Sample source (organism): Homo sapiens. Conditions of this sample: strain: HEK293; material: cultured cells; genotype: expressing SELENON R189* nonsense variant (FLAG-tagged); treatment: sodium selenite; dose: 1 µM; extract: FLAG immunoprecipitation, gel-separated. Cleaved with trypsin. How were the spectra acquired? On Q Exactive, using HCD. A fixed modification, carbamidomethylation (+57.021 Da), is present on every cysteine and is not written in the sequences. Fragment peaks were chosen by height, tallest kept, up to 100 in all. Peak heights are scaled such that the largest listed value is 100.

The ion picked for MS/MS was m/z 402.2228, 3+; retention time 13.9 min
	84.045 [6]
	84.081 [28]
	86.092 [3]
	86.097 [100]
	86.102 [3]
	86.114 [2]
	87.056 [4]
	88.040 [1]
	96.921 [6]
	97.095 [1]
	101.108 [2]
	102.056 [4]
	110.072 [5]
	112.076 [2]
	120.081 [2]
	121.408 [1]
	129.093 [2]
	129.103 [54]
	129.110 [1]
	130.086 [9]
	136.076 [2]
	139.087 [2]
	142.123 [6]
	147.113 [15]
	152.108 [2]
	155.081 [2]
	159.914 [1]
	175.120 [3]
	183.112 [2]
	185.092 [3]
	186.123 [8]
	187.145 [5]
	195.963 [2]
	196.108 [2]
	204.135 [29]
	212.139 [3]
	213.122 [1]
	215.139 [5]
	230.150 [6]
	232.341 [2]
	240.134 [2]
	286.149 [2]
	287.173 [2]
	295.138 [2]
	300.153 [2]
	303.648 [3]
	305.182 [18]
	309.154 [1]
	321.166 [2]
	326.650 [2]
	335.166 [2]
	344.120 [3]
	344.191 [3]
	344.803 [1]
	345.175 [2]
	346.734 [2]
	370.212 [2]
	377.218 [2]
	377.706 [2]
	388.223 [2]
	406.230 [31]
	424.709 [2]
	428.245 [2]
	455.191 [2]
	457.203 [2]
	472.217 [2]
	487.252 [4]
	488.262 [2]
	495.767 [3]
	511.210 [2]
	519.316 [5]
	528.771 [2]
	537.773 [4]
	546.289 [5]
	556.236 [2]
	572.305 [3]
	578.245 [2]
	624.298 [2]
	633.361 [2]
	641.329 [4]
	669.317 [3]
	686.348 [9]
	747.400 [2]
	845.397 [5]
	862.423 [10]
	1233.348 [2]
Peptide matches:
1) LTKDNNLTTGK	99%
Modified residues: none | Calculated monoisotopic mass: 1203.6459 Da | Error: +0.5 ppm | Share of listed intensity explained: 77% | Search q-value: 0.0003 | Stretches of unproven order: none
Matched peaks: y1 147.11; y2 204.14; y3 305.18; y4 406.23; y5 519.32; y6 633.36; y7 747.40; y8 862.42; y9^2 495.77; y10^2 546.29; b2 215.14; b5 572.31; b6 686.35; y1-H2O 129.10; y1-NH3 130.09; y2-H2O 186.12; y3-H2O 287.17; y4-H2O 388.22; y8-NH3 845.40; y9-NH3^2 487.25; y10-NH3^2 537.77; b6-NH3 669.32; b6-NH3^2 335.17; a2 187.15; int. TK-H2O 212.14; int. TK 230.15; int. DNN 344.12; int. TKD 345.18; int. DNNL 457.20; int. KDNN 472.22; immonium K-NH3 84.08; immonium L/I 86.10; immonium N 87.06; immonium D 88.04; immonium K 101.11